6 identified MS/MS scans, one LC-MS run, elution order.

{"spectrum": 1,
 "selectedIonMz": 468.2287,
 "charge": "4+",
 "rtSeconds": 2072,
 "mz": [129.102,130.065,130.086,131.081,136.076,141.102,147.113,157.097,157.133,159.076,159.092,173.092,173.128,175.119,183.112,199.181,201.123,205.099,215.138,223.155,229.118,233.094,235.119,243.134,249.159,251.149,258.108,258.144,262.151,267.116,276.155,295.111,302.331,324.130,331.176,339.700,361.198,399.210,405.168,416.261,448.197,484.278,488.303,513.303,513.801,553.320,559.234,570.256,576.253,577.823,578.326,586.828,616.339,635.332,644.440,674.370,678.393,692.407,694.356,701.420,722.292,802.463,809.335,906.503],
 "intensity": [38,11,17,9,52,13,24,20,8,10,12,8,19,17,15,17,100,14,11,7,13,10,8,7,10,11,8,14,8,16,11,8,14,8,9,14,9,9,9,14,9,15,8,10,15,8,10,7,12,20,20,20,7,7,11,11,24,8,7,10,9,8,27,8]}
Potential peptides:
1. YFHQIVSALSYC[+57.0215]HSR with an M+2 precursor - 95%
Peak labels: imm. Y (136.076) | y1+ (175.119) | y2+ (262.151) | y3+ (399.210) | y6++ (405.168) | b3+ (448.197) | y4+ (559.234) | b4+ (576.253) | y5+ (722.292) | y6+ (809.335)

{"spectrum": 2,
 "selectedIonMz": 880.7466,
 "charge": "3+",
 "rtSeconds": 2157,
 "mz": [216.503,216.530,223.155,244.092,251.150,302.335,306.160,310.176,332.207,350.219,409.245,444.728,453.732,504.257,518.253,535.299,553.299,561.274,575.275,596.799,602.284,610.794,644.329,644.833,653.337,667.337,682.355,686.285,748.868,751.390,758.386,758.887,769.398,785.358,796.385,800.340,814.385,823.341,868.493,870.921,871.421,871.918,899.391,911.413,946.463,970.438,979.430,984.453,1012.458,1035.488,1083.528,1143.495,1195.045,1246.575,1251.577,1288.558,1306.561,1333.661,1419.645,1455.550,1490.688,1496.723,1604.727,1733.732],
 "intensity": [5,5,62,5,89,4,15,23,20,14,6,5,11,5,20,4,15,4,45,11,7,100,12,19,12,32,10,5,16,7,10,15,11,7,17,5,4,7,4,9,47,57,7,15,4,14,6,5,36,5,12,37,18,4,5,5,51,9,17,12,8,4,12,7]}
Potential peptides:
1. HLVANFSHENALYMTDNEGSVYK with an M+1 precursor - 99%
Peak labels: a2+ (223.155) | internal-EN (244.092) | b2+ (251.150) | y2+ (310.176) | b3-H2O+ (332.207) | b3+ (350.219) | y3+ (409.245) | b8-H2O++ (444.728) | b8++ (453.732) | b9++ (518.253) | b5+ (535.299) | y5+ (553.299) | b10++ (575.275) | b11-NH3++ (602.284) | b11++ (610.794) | b12++ (667.337) | b13++ (748.868) | b7-H2O+ (751.390) | b7+ (769.398) | y7+ (796.385) | b14++ (814.385) | y8+ (911.413) | b17-H2O++ (970.438) | y9+ (1012.458) | y10+ (1143.495) | y21++ (1195.045) | y22++ (1251.577) | y11-H2O+ (1288.558) | y11+ (1306.561) | b12+ (1333.661) | y12+ (1419.645) | y13+ (1490.688) | b13+ (1496.723) | y14+ (1604.727)

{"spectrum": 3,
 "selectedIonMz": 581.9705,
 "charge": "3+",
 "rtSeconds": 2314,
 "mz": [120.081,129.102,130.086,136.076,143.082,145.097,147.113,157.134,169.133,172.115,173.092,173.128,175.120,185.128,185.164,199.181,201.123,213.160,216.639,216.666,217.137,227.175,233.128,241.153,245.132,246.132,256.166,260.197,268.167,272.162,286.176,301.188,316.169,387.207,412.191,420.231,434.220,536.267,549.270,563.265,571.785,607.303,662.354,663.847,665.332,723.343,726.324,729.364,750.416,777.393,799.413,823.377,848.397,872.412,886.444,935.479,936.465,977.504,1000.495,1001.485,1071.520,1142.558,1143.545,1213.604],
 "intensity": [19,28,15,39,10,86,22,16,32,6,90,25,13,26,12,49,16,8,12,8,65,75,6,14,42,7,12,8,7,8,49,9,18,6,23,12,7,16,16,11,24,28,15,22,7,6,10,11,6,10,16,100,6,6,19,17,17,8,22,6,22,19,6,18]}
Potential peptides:
1. TALMLAAANSHLEC[+57.0215]IK with an M+1 precursor - 99%
Peak labels: y1-H2O+ (129.102) | y1-NH3+ (130.086) | internal-AA (143.082) | a2+ (145.097) | y1+ (147.113) | internal-AL-CO (157.134) | b2+ (173.092) | internal-AL (185.128) | internal-LM-CO (217.137) | internal-LM (245.132) | internal-LAA (256.166) | y2+ (260.197) | b3-H2O+ (268.167) | b3+ (286.176) | internal-ALM (316.169) | internal-MLAA (387.207) | y3+ (420.231) | y9++ (536.267) | y4+ (549.270) | y10++ (571.785) | y11++ (607.303) | y5+ (662.354) | y12++ (663.847) | y13++ (729.364) | y14-NH3++ (777.393) | y6+ (799.413) | y7+ (886.444) | y8+ (1000.495) | y9+ (1071.520) | y10+ (1142.558) | y11+ (1213.604)

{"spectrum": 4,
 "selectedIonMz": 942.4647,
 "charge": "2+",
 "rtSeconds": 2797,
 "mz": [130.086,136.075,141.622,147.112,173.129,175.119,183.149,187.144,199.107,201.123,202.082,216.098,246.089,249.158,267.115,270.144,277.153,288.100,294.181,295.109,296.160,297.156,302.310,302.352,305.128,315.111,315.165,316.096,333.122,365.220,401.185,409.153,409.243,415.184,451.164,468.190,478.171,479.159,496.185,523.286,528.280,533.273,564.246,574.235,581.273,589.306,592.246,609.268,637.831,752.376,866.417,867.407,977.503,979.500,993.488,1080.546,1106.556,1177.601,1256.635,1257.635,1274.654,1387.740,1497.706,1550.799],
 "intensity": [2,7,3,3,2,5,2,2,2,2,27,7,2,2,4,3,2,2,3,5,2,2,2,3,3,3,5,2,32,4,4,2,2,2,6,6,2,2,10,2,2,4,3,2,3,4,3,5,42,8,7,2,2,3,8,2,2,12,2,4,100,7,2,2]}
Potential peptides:
1. SNMYLPPTINPSYMVR with an M+1 precursor - 99%
Peak labels: imm. Y (136.075) | y1+ (175.119) | internal-PT (199.107) | b2+ (202.082) | internal-NM (246.089) | internal-YL-CO (249.158) | internal-MY-CO (267.115) | internal-YL (277.153) | internal-MY (295.109) | internal-PPT (296.160) | a3+ (305.128) | b3-H2O+ (315.111) | b3-NH3+ (316.096) | b3+ (333.122) | internal-NMY (409.153) | internal-LPPT (409.243) | a4+ (468.190) | b4-H2O+ (478.171) | b4-NH3+ (479.159) | b4+ (496.185) | internal-PPTIN (523.286) | a5+ (581.273) | y10++ (589.306) | b5-NH3+ (592.246) | b5+ (609.268) | y11++ (637.831) | y6+ (752.376) | y7+ (866.417) | y8+ (979.500) | y9+ (1080.546) | y10+ (1177.601) | y11-H2O+ (1256.635) | y11-NH3+ (1257.635) | y11+ (1274.654) | y12+ (1387.740) | y13+ (1550.799)

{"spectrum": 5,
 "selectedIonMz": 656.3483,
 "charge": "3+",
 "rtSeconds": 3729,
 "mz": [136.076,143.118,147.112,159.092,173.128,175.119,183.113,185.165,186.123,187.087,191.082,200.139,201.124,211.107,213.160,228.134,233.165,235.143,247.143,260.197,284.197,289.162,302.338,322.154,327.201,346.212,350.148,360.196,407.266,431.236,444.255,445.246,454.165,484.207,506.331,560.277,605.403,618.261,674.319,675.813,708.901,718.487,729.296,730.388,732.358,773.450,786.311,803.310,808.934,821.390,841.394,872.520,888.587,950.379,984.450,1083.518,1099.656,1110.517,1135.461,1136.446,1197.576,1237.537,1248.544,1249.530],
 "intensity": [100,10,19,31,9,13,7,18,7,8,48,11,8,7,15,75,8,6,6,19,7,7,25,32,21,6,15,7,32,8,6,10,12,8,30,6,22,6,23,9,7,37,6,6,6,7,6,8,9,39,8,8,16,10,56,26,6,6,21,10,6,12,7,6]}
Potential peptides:
1. YWNSHDFQGILVVFLK with an M+1 precursor - 99%
Peak labels: imm. Y (136.076) | y1+ (147.112) | imm. W (159.092) | y2+ (260.197) | internal-GIL (284.197) | a2+ (322.154) | internal-VVF (346.212) | b2+ (350.148) | y3+ (407.266) | internal-NSHD (454.165) | y4+ (506.331) | y5+ (605.403) | y6+ (718.487) | b6+ (803.310) | y14++ (808.934) | y8+ (888.587) | b7+ (950.379) | b9+ (1135.461) | b10+ (1248.544)

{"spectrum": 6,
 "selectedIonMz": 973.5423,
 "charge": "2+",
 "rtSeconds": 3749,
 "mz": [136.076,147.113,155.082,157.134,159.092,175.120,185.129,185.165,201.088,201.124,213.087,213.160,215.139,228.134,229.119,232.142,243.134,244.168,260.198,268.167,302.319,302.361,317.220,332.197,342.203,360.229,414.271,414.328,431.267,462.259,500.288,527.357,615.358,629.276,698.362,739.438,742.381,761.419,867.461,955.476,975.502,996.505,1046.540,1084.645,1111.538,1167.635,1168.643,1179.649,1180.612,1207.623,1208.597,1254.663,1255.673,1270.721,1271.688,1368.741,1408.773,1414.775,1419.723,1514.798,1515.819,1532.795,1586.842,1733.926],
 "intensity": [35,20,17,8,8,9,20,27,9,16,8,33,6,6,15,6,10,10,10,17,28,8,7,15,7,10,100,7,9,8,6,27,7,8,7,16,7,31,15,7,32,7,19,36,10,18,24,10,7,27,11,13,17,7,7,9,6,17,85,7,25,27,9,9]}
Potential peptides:
1. IVFATGSWPIIPDIPGIK with a sodium ion in place of a proton (+21.982 Da); the site is not settled - 90%
Peak labels: y1+ (147.113) | internal-PG (155.082) | imm. W (159.092) | a2+ (185.165) | b2+ (213.160) | y2+ (260.198) | internal-IPG (268.167) | y3+ (317.220) | b3+ (360.229) | y4+ (414.271) | b4+ (431.267) | y5+ (527.357) | y7+ (761.419) | y16++ (867.461) | y10+ (1084.645) | y11+ (1270.721) | y13+ (1414.775) | b13+ (1419.723) | b14-H2O+ (1514.798) | y14+ (1515.819) | y15+ (1586.842) | y16+ (1733.926)

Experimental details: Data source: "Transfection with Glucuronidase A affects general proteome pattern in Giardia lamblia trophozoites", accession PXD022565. Material from Giardia duodenalis assemblage B was analysed. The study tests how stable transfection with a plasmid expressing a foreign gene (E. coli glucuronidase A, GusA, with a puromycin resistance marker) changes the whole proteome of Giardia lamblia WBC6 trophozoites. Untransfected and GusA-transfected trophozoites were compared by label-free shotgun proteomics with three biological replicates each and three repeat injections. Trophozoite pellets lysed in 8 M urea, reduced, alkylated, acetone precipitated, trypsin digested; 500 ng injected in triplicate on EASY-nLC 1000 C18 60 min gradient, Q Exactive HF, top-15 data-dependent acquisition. Conditions of this sample: strain: WBC6; material: trophozoites; genotype: wild type (untransfected); medium: modified TYI-S-33. The digestion used trypsin. Fragmentation by HCD; spectra measured on Q Exactive HF.